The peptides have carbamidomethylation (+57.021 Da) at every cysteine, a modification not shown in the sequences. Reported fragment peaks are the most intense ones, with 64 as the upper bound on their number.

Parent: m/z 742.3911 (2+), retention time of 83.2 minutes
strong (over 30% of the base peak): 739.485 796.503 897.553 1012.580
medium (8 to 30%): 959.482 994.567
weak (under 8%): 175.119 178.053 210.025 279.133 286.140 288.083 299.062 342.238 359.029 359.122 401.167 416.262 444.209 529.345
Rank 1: ADDGLDTGPILLQR
Match probability: 99%
Monoisotopic mass: 1482.7678 Da | Precursor error: -0.1 ppm | Intensity explained: 88% | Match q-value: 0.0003 | From protein: Mitochondrial 10-formyltetrahydrofolate dehydrogenase (ALDH1L2, Q3SY69) | Cleavage: one end was not made by the enzyme | Residues whose order the peaks leave open: A1-G4, P9-I10, L12-Q13
Peak identities: y1 = 175.119, int. DGL = 286.140, int. DDG = 288.083, b4 = 359.122, int. DDGL = 401.167, y3 = 416.262, y4 = 529.345, y6 = 739.485, y7 = 796.503, y8 = 897.553, y9-H2O = 994.567, y9 = 1012.580

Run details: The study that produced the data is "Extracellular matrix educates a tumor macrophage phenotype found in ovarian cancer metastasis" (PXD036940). Taxonomy: Homo sapiens. Conditions of this sample: clinical group: ovarian cancer metastasis; extract: ECM enrichment, urea solubilization, trypsin digest. Digest: trypsin. The spectra were recorded on Q Exactive.